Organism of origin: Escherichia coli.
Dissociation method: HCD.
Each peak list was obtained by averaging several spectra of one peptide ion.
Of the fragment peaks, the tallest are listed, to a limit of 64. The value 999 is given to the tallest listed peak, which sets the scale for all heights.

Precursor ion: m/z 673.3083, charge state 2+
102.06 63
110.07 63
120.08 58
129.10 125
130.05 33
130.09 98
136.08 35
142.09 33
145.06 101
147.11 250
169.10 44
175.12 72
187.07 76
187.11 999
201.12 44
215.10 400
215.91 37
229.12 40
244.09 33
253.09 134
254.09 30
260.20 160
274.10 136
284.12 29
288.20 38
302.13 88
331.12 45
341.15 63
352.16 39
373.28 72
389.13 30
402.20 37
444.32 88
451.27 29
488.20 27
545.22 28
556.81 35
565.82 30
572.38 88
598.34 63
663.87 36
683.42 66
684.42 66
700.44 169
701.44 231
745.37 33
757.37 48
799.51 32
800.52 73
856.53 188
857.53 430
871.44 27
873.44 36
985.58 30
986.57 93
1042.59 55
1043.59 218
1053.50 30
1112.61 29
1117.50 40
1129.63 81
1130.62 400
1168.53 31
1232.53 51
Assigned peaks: imm E = 102.06 | imm F = 120.08 | imm Y = 136.08 | y1 = 175.12 | a2 = 201.12 | b2 = 229.12 | y2 = 288.20 | y3 = 451.27 | y4 = 598.34 | y5 = 745.37 | y6 = 873.44 | y8-CH4SO = 1053.50 | y8 = 1117.50 | y9-CH4SO = 1168.53 | y9 = 1232.53
Possible identities:
1. IDDEQM(+15.99)FYLR [probable, 90%]
PTMs: oxidation on M6
Molecular formula: C59H88N14O20S
Cleavages seen: 8 of 9
Residues whose order the peaks leave open: D3-E4